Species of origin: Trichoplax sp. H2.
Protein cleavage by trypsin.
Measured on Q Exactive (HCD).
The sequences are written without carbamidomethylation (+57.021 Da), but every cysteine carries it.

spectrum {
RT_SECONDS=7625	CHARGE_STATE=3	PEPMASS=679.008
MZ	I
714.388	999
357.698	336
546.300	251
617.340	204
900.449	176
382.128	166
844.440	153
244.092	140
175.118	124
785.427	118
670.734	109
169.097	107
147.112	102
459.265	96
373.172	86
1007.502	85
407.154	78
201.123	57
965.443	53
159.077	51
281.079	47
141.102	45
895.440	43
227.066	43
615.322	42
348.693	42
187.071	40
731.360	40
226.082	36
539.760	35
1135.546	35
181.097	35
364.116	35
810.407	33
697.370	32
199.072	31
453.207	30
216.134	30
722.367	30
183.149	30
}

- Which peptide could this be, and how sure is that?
  GDISKTELYQDAPASGAGVR
ID confidence: 99%

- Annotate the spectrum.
  y1 = 175.118, y5 = 459.265, y6 = 546.300, y7 = 617.340, y8 = 714.388, y8(2+) = 357.698, y9 = 785.427, y10 = 900.449, b4 = 373.172, b7 = 731.360, b8 = 844.440, b9 = 1007.502, y8-NH3 = 697.370, y8-H2O(2+) = 348.693, int AP-CO = 141.102, int AS = 159.077, int AP = 169.097, int DA = 187.071, int IS = 201.123, int SK = 216.134, int QD = 244.092, int YQD = 407.154

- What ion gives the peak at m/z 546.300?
  The annotation at m/z 546.300 is y6, which stands for the last 6 residues (SGAGVR), charge 1+.

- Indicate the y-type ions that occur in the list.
  y1, y5, y6, y7, y8, y9 and y10.

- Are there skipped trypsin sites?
  Yes: after K5 (1 in all).